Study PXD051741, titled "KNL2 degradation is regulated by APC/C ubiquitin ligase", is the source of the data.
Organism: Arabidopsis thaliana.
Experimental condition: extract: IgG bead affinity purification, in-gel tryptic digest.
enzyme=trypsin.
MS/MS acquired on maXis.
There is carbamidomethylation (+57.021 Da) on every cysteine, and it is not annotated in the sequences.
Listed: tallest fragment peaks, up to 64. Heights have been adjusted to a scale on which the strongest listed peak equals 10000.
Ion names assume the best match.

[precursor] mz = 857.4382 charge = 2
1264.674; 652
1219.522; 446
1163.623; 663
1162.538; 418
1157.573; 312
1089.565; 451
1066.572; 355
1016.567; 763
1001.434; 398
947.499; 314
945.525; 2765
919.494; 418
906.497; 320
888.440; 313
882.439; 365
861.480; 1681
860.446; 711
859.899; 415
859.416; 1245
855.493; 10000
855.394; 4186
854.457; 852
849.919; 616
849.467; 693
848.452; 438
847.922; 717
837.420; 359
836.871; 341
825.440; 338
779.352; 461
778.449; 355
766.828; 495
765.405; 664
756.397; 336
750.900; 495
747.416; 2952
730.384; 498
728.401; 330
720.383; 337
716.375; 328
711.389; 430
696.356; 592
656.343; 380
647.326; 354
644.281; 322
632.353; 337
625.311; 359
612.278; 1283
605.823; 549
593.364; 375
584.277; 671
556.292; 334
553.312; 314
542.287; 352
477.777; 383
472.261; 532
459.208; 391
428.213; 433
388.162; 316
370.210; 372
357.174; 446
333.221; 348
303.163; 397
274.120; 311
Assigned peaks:
y5+	632.353
y8+ +VTD	947.499
y10+ +AA	1089.565
b6+	625.311
b7+ +A	696.356
b9-H2O+	848.452
Best hit: VPSGHFAAVTDVTWAR
Assignment confidence: 0.90
Runners-up: none in contention
Modifications: none; Precursor mass error: -0.9 ppm; Matched intensity: 5%; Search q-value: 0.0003; Neutral mass: 1712.862 Da; Residues the ladder does not order: V1-F6, V9-D11, V12-R16